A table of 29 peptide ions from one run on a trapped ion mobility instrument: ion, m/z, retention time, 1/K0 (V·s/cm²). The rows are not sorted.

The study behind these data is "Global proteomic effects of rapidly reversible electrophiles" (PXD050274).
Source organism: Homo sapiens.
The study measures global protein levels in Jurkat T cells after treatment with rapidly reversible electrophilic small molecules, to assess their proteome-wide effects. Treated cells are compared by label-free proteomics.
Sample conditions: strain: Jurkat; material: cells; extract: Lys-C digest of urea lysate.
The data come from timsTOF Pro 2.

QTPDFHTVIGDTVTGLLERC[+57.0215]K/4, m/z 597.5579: 43.8 min, 1/K0 0.914
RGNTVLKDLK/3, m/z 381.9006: 17.8 min, 1/K0 0.742
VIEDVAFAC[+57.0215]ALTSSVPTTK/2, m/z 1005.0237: 40.7 min, 1/K0 1.263
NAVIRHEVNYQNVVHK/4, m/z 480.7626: 20.2 min, 1/K0 0.788
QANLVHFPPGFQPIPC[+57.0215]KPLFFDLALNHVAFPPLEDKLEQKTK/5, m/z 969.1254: 46.6 min, 1/K0 1.122
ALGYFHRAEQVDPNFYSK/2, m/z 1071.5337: 29.0 min, 1/K0 1.199
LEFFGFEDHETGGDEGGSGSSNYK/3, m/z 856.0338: 35.8 min, 1/K0 0.941
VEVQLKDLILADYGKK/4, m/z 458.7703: 36.2 min, 1/K0 0.781
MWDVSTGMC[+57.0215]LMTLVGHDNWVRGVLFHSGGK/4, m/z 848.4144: 49.2 min, 1/K0 1.048
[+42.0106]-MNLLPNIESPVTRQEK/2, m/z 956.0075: 42.6 min, 1/K0 1.155
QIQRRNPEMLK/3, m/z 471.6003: 16.2 min, 1/K0 0.766
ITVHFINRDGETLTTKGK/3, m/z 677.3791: 24.4 min, 1/K0 0.931
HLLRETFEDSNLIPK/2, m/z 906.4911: 30.7 min, 1/K0 1.131
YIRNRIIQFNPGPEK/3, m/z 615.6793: 25.9 min, 1/K0 0.886
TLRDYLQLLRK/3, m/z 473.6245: 35.0 min, 1/K0 0.761
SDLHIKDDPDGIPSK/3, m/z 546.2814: 22.1 min, 1/K0 0.859
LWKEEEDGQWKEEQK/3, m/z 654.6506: 22.0 min, 1/K0 0.895
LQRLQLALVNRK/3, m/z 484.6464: 26.4 min, 1/K0 0.821
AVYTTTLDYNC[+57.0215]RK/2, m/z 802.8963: 23.8 min, 1/K0 1.076
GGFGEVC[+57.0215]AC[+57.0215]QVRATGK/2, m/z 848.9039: 23.4 min, 1/K0 1.070
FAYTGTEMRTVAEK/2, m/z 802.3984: 25.1 min, 1/K0 1.084
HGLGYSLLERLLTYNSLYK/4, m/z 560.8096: 46.0 min, 1/K0 0.805
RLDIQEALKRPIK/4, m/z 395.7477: 26.2 min, 1/K0 0.735
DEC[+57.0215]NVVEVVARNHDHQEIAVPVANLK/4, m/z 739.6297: 33.7 min, 1/K0 0.969
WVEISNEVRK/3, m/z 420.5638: 24.7 min, 1/K0 0.746
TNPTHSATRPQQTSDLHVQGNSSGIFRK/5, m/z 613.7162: 20.9 min, 1/K0 0.903
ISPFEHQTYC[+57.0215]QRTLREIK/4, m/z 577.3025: 24.8 min, 1/K0 0.842
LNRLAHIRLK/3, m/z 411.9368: 19.3 min, 1/K0 0.733
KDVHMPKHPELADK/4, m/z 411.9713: 17.1 min, 1/K0 0.762